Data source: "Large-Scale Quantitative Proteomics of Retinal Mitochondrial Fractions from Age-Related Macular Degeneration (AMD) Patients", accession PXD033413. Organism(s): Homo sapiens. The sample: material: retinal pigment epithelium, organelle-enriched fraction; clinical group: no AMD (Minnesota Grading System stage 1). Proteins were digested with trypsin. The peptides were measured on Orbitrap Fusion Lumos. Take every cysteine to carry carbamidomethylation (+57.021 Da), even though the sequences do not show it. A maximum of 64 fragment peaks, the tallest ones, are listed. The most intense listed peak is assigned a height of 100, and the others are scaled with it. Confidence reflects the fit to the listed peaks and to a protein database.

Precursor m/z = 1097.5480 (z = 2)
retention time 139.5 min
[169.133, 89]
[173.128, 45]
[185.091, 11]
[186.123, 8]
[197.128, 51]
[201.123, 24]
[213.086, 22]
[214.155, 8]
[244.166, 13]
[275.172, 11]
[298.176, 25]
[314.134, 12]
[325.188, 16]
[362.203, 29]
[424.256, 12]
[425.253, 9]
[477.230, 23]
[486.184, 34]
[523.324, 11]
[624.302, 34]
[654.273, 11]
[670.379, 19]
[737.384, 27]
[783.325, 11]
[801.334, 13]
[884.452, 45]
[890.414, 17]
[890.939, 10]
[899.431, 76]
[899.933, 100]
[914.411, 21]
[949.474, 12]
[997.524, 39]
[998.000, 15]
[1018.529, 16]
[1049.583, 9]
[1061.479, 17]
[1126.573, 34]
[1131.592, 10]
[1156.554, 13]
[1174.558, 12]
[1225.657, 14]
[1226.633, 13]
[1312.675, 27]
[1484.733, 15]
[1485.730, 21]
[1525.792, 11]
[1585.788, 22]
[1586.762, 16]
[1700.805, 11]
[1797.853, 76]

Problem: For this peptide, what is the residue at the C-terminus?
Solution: The residue is lysine (K).

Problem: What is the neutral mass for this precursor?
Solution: M = (m/z − 1.00728) × 2 = 2193.081 Da.

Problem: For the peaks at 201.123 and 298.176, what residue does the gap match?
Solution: A difference of 97.053 is observed; it matches proline (P), residue mass 97.053.

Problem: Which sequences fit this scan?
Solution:
#1 TVPVPDTGDSVELFIFDSAGK - high, 99%

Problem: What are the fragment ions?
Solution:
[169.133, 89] internal VP-CO
[173.128, 45] a2
[185.091, 11] internal PD-CO
[186.123, 8] y2-H2O
[197.128, 51] internal VP
[201.123, 24] b2
[213.086, 22] internal PD
[214.155, 8] n/a
[244.166, 13] n/a
[275.172, 11] y3
[298.176, 25] b3
[314.134, 12] internal PDT
[325.188, 16] n/a
[362.203, 29] y4
[424.256, 12] n/a
[425.253, 9] n/a
[477.230, 23] y5
[486.184, 34] internal PDTGD
[523.324, 11] n/a
[624.302, 34] y6
[654.273, 11] n/a
[670.379, 19] n/a
[737.384, 27] y7
[783.325, 11] n/a
[801.334, 13] n/a
[884.452, 45] y8
[890.414, 17] n/a
[890.939, 10] n/a
[899.431, 76] y17 2+
[899.933, 100] y17 2+ 13C
[914.411, 21] n/a
[949.474, 12] n/a
[997.524, 39] y9
[998.000, 15] n/a
[1018.529, 16] n/a
[1049.583, 9] n/a
[1061.479, 17] n/a
[1126.573, 34] y10
[1131.592, 10] n/a
[1156.554, 13] n/a
[1174.558, 12] n/a
[1225.657, 14] y11
[1226.633, 13] n/a
[1312.675, 27] y12
[1484.733, 15] y14
[1485.730, 21] y14 13C
[1525.792, 11] n/a
[1585.788, 22] y15
[1586.762, 16] n/a
[1700.805, 11] y16
[1797.853, 76] y17

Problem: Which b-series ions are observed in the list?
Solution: b2 and b3.

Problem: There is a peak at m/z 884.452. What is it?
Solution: m/z 884.452 represents y8, namely the last 8 residues (FIFDSAGK), charge 1+.

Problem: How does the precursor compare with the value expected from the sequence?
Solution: Calculated m/z: 1097.5493; error: -1.2 ppm.